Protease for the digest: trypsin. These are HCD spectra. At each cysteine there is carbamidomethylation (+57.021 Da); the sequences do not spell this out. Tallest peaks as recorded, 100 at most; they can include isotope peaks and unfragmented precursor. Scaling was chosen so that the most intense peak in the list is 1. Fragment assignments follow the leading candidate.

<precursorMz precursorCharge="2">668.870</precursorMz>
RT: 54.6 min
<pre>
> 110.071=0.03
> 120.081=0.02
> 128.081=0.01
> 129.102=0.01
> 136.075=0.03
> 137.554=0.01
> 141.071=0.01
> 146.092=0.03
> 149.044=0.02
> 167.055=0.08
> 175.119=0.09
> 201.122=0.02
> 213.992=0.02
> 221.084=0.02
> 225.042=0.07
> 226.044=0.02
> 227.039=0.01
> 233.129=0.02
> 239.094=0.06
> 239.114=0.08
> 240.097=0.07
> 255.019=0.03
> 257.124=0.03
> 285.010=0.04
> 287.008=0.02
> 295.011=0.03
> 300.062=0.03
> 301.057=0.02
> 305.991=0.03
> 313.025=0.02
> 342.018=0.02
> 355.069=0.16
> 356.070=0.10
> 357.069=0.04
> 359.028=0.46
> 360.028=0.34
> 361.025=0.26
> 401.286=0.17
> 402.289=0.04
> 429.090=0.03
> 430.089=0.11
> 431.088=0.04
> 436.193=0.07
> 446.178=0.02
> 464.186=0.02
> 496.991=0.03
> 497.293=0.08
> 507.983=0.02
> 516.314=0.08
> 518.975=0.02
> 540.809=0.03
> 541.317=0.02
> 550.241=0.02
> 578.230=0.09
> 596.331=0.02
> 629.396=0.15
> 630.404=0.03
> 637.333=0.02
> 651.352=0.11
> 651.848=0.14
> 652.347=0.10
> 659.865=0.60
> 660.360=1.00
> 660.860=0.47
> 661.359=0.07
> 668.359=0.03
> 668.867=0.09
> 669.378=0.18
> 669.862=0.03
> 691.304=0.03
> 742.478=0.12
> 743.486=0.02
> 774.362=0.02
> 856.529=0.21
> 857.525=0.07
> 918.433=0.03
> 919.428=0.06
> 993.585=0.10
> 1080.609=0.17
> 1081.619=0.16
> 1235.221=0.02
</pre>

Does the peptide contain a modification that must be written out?
Nope.

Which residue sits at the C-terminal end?
Residue: arginine (R).

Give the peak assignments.
175.119,y1
401.286,y3
516.314,y4
629.396,y5
742.478,y6
856.529,y7
993.585,y8
497.293,y8++
1080.609,y9
540.809,y9++
257.124,b2
596.331,y10-NH3++
239.114,b2-H2O
240.097,b2-NH3
464.186,b4-NH3
578.230,b5-NH3
691.304,b6-NH3
918.433,b8-H2O
919.428,b8-NH3
659.865,parent-H2O++
660.360,parent-NH3++
668.867,parent++
110.071,imm H
402.289,y3 M+1
630.404,y5 M+1
660.860,parent-NH3++ M+1
661.359,parent-NH3++ M+2
743.486,y6 M+1
857.525,y7 M+1
1081.619,y9 M+1

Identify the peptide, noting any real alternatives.
QQSHNILDLLR
Est. probability: 99%

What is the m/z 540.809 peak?
The peak at m/z 540.809 comes from y9++, that is, the last 9 residues (SHNILDLLR), charge 2+.